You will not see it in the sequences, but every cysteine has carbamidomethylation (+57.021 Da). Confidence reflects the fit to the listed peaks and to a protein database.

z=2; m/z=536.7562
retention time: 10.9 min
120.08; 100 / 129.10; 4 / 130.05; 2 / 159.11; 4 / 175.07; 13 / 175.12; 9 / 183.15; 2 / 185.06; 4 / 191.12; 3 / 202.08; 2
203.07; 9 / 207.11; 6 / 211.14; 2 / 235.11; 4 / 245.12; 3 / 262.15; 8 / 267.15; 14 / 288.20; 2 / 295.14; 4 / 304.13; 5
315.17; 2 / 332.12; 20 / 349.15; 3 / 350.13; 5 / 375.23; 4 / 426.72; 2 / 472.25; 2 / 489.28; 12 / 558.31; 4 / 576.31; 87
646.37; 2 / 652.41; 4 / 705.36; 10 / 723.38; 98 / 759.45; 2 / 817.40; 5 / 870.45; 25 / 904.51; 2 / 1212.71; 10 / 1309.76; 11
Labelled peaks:
ion	m/z
Imm-F	120.08
y6	723.38
y5	576.31
y7	870.45
b3-H2O	332.12
int(FF-CO)	267.15
a2	175.07
y4	489.28
y6-H2O	705.36
b2	203.07
y1	175.12
y2	262.15
int(SF-CO)	207.11
b3	350.13
y3	375.23
int(FF)	295.14
b2-H2O	185.06
int(SF)	235.11
int(FSN)	349.15
y2-NH3	245.12
int(SNI)	315.17
int(SN)	202.08
y7-H2O(2+)	426.72
y4-NH3	472.25
Best hit: DSFFSNISR (high, 99%)
Precursor mass error: -0.6 ppm | Share of listed intensity explained: 87% | Neutral mass: 1071.498 Da | Residues the ladder does not order: D1-S2

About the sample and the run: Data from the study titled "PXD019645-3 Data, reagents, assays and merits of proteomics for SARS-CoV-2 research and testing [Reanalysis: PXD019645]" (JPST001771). Digestion of the proteins employed trypsin. Data acquired on Orbitrap Fusion Lumos.